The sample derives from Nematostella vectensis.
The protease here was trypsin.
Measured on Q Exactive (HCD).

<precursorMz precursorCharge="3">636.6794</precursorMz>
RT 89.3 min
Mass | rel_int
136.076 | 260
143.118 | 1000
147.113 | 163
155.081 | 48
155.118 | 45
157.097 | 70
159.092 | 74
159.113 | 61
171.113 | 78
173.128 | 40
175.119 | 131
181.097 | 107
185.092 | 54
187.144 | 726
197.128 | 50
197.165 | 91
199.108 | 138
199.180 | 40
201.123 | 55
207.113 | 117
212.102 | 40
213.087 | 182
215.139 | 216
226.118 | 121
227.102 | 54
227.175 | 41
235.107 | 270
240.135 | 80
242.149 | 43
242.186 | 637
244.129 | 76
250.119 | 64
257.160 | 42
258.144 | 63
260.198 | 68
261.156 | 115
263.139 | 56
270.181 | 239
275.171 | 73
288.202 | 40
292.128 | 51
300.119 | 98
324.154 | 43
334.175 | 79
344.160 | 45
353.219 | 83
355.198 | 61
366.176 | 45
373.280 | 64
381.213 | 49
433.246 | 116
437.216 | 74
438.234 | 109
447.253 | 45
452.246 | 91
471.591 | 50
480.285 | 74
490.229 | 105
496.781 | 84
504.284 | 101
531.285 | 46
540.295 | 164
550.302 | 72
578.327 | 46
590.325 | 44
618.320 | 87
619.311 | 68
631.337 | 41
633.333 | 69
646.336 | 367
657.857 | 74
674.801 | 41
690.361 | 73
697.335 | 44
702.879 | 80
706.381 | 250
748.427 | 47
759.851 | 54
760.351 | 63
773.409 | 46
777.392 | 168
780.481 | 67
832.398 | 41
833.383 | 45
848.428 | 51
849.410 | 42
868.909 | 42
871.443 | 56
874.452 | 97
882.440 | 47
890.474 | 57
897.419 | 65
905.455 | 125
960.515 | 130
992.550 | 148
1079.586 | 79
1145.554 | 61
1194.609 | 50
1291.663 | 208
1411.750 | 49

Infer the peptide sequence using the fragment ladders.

Precursor neutral mass is 1907.016 Da (m/z 636.6794, charge state 3+).

y-ion series, C-terminus onward, starting at 19.018 (water plus a proton):
y1 147.113: +128.095 = K
y2 260.198: +113.085 = L/I
y3 373.280: +113.082 = L/I
y? 780.481: +407.201 = an unassigned stretch
y? 992.550: +212.069 = a gap that fits D + P (order open)
y? 1079.586: +87.036 = S
y? 1194.609: +115.023 = D
y? 1291.663: +97.054 = P
What remains between the final y ion and the whole peptide (MH+)? 616.36 = an unassigned stretch

b series, reading in from the N-terminus, initial value a proton (1.007):
b1 171.113: +170.106 = L/I with the terminal +57.02
b2 270.181: +99.068 = V
b3 433.246: +163.065 = Y
b4 504.284: +71.038 = A

The complement of y 1291.663 lies 113.08 from b 504.284: L/I

Putting the steps together: (+57.02)-LVYALPDS[212.069][407.201]LLK. This is not a full sequence. Each L may be isoleucine.

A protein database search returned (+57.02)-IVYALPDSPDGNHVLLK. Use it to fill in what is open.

212.069 = PD (calculated 212.080)
407.201 = GNHV (calculated 407.192)
Peptide mass: 1907.015 Da (calculated).

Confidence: 85%
Ions assigned:
  136.08 Imm-Y
  143.12 a1+
  147.11 y1+
  157.10 internal-SP-CO
  171.11 b1+
  185.09 internal-SP
  187.14 y3++
  199.18 internal-LL-CO
  207.11 internal-YA-CO
  213.09 internal-PD
  227.18 internal-LL
  235.11 internal-YA
  242.19 a2+
  260.20 y2+
  263.14 internal-VY
  270.18 b2+
  300.12 internal-PDS
  334.18 internal-VYA
  373.28 y3+
  433.25 b3+
  496.78 y9++
  504.28 b4+
  531.29 y10-H2O++
  540.30 y10++
  646.34 y12++
  702.88 y13++
  780.48 y7+
  992.55 y9+
  1079.59 y10+
  1194.61 y11+
  1291.66 y12+